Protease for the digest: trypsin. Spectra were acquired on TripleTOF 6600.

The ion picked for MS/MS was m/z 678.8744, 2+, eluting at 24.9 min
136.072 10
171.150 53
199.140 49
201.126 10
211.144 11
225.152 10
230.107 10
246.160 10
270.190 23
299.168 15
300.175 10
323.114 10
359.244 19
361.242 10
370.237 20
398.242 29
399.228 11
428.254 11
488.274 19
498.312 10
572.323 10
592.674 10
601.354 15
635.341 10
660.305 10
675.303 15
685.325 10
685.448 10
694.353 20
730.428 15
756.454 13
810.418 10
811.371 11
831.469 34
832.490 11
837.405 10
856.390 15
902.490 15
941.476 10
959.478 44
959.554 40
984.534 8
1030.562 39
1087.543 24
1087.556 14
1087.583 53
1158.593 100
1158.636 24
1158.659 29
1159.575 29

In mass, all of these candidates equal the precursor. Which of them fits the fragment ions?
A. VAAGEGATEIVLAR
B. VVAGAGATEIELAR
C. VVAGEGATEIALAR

Chosen: B (VVAGAGATEIELAR).

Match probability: 0.99
Assigned peaks:
- 171.150: a2
- 246.160: y2
- 359.244: y3
- 398.242: b5
- 488.274: y4
- 730.428: y6
- 831.469: y7
- 902.490: y8
- 1030.562: y10
- 1087.583: y11
- 1158.593: y12